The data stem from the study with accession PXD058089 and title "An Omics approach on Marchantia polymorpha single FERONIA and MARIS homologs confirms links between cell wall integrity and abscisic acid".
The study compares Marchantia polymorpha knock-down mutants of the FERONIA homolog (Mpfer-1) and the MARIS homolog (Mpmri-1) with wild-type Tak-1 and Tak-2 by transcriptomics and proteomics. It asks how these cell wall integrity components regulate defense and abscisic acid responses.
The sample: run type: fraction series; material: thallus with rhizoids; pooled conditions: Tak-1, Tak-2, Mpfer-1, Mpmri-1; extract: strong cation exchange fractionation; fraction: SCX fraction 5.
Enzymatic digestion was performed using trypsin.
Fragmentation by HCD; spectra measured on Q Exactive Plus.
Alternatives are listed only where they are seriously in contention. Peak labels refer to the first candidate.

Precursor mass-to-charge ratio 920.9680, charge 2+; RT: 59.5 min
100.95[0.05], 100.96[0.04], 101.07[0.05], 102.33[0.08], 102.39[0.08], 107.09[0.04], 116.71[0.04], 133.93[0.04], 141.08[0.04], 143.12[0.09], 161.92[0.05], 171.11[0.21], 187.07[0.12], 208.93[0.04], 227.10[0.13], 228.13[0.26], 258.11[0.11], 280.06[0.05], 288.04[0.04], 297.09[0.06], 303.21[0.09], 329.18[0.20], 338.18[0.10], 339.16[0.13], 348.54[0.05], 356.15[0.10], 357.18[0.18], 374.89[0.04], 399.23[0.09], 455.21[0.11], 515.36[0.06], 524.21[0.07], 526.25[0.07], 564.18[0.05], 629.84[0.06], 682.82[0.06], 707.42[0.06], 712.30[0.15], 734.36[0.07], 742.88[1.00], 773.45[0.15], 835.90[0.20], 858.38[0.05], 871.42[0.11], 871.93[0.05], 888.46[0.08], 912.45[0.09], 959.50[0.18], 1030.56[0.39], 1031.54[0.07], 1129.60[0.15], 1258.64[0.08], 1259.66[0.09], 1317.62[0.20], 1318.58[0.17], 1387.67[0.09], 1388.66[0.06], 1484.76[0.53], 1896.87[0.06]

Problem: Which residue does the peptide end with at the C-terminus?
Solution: Lysine, i.e. K.

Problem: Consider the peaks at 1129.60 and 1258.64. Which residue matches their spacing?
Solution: A gap of 129.04 fits glutamate (E), residue mass 129.04.

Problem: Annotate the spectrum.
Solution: y2 (303.21); y4 (515.36); y6 (773.45); y7 (888.46); y8 (959.50); y9 (1030.56); y10 (1129.60); y11 (1258.64); y11^2+ (629.84); y13 (1484.76); y13^2+ (742.88); y15^2+ (835.90); y16^2+ (871.42); b2 (171.11); b3 (228.13); b4 (357.18); b7 (712.30); y13-NH3^2+ (734.36); b4-H2O (339.16); a2 (143.12); a4 (329.18); p-NH3^2+ (912.45); int. GE (187.07); int. EP (227.10); int. AGE (258.11); int. EPE (356.15); int. PEEV (455.21); int. PEEVA (526.25); y11 iso1 (1259.66)

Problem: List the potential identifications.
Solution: VAGEPEEVAADEELVRK (0.99)